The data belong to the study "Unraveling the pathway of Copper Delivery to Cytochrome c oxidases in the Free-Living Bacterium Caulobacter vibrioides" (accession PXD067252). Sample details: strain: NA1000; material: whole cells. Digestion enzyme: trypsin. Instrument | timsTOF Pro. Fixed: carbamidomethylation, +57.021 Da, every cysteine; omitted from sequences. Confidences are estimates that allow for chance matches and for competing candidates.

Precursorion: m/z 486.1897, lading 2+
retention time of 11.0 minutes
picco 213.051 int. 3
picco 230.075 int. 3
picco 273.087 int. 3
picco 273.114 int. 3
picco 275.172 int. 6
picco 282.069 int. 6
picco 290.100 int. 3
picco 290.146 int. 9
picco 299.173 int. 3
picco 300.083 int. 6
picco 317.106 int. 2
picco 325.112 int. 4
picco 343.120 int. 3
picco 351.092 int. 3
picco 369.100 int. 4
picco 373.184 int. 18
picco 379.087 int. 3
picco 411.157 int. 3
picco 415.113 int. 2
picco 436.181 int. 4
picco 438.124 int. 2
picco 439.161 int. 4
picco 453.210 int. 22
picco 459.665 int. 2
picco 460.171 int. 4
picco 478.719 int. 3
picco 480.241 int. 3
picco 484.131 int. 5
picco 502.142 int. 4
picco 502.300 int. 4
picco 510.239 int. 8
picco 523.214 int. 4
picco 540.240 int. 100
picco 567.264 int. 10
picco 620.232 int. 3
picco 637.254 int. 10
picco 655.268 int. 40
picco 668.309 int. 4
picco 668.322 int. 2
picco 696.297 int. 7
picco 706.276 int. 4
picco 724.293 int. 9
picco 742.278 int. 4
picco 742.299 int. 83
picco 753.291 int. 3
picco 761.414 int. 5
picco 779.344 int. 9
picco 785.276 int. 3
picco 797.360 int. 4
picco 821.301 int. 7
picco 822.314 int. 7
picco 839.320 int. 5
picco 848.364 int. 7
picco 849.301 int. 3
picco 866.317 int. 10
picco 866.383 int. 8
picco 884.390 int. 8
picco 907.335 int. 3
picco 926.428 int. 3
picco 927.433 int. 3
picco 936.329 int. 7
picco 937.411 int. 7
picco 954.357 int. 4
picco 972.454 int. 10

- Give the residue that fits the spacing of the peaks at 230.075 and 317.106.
  The observed gap, 87.031, agrees with the residue mass of serine (S), 87.032.

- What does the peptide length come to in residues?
  8 residues.

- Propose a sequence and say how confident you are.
  DNSDSYDR (99%)

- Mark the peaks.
  540.24: y4+
742.30: y6+
655.27: y5+
453.21: y3+
637.25: y5-H2O+
724.29: y6-H2O+
290.15: y2+
300.08: b3-NH3+
839.32: y7-NH3+
502.14: b5-NH3+
523.21: y4-NH3+
436.18: y3-NH3+
273.11: y2-NH3+
213.05: b2-NH3+
230.08: b2+
290.10: SDS internal
415.11: b4-NH3+
317.11: b3+